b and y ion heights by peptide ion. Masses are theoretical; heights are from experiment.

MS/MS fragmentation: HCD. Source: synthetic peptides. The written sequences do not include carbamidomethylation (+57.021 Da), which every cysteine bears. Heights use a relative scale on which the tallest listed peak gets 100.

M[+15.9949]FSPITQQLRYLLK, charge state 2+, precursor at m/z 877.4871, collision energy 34
147.113,18.0 y1|260.197,17.0 y2|295.111,91.0 b2
373.281,4.0 y3|382.143,38.0 b3|479.196,2.0 b4
536.344,5.0 y4|581.851,7.0 y9++|592.280,2.0 b5
609.819,6.0 b10++|638.393,1.0 y10++|686.919,35.0 y11++
691.350,6.0 b11++|692.445,11.0 y5|730.435,21.0 y12++
803.969,2.0 y13++|805.529,10.0 y6|933.588,17.0 y7
1061.647,19.0 y8|1162.694,50.0 y9|1275.778,11.0 y10
1372.831,100.0 y11|1459.863,30.0 y12|1494.777,1.0 b12
1606.932,4.0 y13|1607.861,2.0 b13

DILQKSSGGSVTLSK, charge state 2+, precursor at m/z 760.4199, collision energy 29
147.113,17.0 y1|229.118,68.0 b2|234.145,42.0 y2
342.202,39.0 b3|347.229,17.0 y3|448.277,24.0 y4
470.261,12.0 b4|487.251,1.0 b10++|525.793,18.0 y11++
547.345,4.0 y5|587.309,6.0 b12++|589.822,14.0 y12++
598.356,3.0 b5|634.377,3.0 y6|646.364,43.0 y13++
685.388,13.0 b6|687.367,3.0 b14++|691.398,6.0 y7
702.906,14.0 y14++|748.420,20.0 y8|772.420,4.0 b7
829.441,1.0 b8|835.452,31.0 y9|886.463,4.0 b9
922.484,100.0 y10|973.495,5.0 b10|1050.579,65.0 y11
1072.563,4.0 b11|1173.611,6.0 b12|1178.638,20.0 y12
1286.695,3.0 b13|1291.722,5.0 y13|1373.727,1.0 b14

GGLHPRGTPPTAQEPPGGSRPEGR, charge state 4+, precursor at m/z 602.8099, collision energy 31
175.119,2.0 y1|232.140,9.0 y2|304.826,2.0 y9+++
337.177,10.0 y10+++|365.193,13.0 b4|388.712,7.0 b8++
408.210,2.0 y8++|437.238,7.0 b9++|456.736,13.0 y9++
458.236,4.0 y4|485.764,6.0 b10++|505.262,100.0 y10++
512.590,4.0 y15+++|536.288,11.0 b11++|544.941,32.0 y16+++
569.784,21.0 y11++|571.807,8.0 b12++|633.813,23.0 y12++
635.836,13.0 b13++|669.331,25.0 y13++|682.016,45.0 y20+++
700.357,14.0 b14++|719.855,18.0 y14++|727.702,10.0 y21+++
768.382,21.0 y15++|776.416,17.0 b8|816.908,5.0 y16++
1009.517,2.0 y10|1071.569,2.0 b11|1142.607,4.0 b12
1399.708,1.0 b14

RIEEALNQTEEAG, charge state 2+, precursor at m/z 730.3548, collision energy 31
147.076,26.0 y2|270.192,7.0 b2|276.119,13.0 y3
356.703,10.0 b6++|399.235,15.0 b3|405.162,3.0 y4
413.725,15.0 b7++|477.754,27.0 b8++|506.209,5.0 y5
528.278,56.0 b4|599.315,51.0 b5|657.320,6.0 b11++
692.839,3.0 b12++|712.399,100.0 b6|826.442,68.0 b7
954.500,67.0 b8|1055.548,33.0 b9|1184.591,43.0 b10
1313.633,16.0 b11

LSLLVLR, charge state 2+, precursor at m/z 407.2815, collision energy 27
175.119,14.0 y1|201.123,35.0 b2|288.203,11.0 y2
307.223,5.0 y5++|314.207,8.0 b3|387.271,58.0 y3
427.292,2.0 b4|500.355,85.0 y4|613.440,92.0 y5
700.472,100.0 y6

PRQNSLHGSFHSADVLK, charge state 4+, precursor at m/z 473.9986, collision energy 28
147.113,29.4 y1|248.635,1.5 b4++|254.161,1.5 b2
260.197,11.8 y2|292.151,14.7 b5++|316.684,1.5 y6++
359.265,10.3 y3|385.214,5.9 y7++|399.872,14.7 y11+++
417.222,7.4 b7++|421.211,14.7 b11+++|445.733,1.5 b8++
450.222,13.2 b12+++|489.249,14.7 b9++|496.263,4.4 b4
512.243,100.0 b14+++|530.775,14.7 y10++|545.266,5.9 b15+++
562.783,23.5 b10++|583.295,22.1 b5|599.304,29.4 y11++
631.313,11.8 b11++|632.361,30.9 y6|696.379,22.1 b6
710.347,1.5 b13++|767.861,29.4 b14++|769.420,4.4 y7
817.395,10.3 b15++|833.438,1.5 b7

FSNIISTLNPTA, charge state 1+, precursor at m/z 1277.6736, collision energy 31
191.103,7.0 y2|288.155,77.0 y3|349.151,56.0 b3
402.198,23.0 y4|462.235,100.0 b4|575.319,60.0 b5
616.330,7.0 y6|662.351,10.0 b6|763.398,21.0 b7
876.483,11.0 b8|990.525,9.0 b9|1087.578,6.0 b10

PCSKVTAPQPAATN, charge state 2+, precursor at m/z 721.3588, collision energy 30
133.061,20.0 y1|234.108,47.0 y2|305.146,15.0 y3
473.235,100.0 y5|533.771,12.0 b10++|549.301,9.0 y11++
569.290,46.0 b11++|604.808,31.0 b12++|655.332,28.0 b13++
673.334,22.0 b6|698.347,31.0 y7|744.371,48.0 b7
769.384,13.0 y8|841.424,8.0 b8|969.500,69.0 y10
1137.572,22.0 b11|1208.609,20.0 b12

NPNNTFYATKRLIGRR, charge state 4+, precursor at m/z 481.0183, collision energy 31
175.119,42.0 y1|212.103,26.0 b2|300.207,2.0 y7+++
326.146,8.0 b3|333.889,10.0 y8+++|357.568,42.0 y9+++
385.759,3.0 y6++|388.242,4.0 y3|411.923,100.0 y10+++
440.189,3.0 b4|449.806,8.0 y7++|460.946,73.0 y11+++
494.628,40.0 y12+++|500.330,36.0 y8++|532.642,38.0 y13+++
535.849,73.0 y9++|541.237,6.0 b5|570.657,26.0 y14+++
582.985,1.0 b15+++|603.008,12.0 y15+++|617.381,59.0 y10++
688.305,2.0 b6|690.915,25.0 y11++|741.439,11.0 y12++
798.460,5.0 y13++|855.482,3.0 y14++

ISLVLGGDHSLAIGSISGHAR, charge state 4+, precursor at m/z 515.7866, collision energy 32
175.119,10.0 y1|192.111,2.0 y3++|201.123,69.0 b2
220.622,2.0 y4++|243.133,1.0 y7+++|246.156,4.0 y2
264.138,11.0 y5++|314.207,10.0 b3|320.680,8.0 y6++
364.196,5.0 y7++|383.215,6.0 y3|392.707,10.0 y8++
413.276,8.0 b4|440.236,32.0 y4|449.249,6.0 y9++
484.767,2.0 y10++|512.262,12.0 y16+++|527.268,100.0 y5
549.957,9.0 y17+++|582.980,4.0 y18+++|640.353,20.0 y6
653.355,11.0 y13++|727.385,20.0 y7|739.379,2.0 y15++
767.890,36.0 y16++|784.406,74.0 y8|824.432,55.0 y17++
873.966,20.0 y18++|897.490,18.0 y9|968.527,16.0 y10
1081.611,5.0 y11|1163.642,2.0 b12|1168.643,9.0 y12